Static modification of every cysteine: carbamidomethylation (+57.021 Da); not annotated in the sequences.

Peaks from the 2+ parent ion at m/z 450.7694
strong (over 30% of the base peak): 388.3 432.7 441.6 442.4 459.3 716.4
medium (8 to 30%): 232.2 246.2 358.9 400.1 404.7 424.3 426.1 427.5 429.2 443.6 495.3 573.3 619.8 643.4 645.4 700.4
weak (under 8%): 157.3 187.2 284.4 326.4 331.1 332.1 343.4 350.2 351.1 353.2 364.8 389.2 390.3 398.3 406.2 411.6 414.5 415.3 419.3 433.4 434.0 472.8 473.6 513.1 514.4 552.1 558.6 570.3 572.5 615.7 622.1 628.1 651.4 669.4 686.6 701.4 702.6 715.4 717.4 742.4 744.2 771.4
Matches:
1) LAASVAGVGR (confident, 99%)
PTMs: none
Monoisotopic mass: 899.5189 Da
Explained intensity: 44%
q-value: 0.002
Protein's organism: Serendipita vermifera
Neutral mass: 899.524 Da
Stretches of unproven order: L1-A2, S4-V5, G7-V8, G9-R10
Matched peaks: 232.2 [y(2)]; 358.9 [y(8)^2+]; 388.3 [y(4)]; 389.2 [y(4) isotope]; 424.3 [b(5)-18]; 441.6 [prec-18^2+]; 459.3 [y(5)]; 495.3 [b(6)-18]; 645.4 [y(7)]; 651.4 [b(8)-18]; 669.4 [b(8)]; 716.4 [y(8)]; 717.4 [y(8) isotope]

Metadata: The biological source of the sample is Serendipita vermifera MAFF 305830. The sample: method: 2D LC-MS/MS, LTQ Orbitrap. The digestion used trypsin. Fragment tolerance: 0.5 m/z.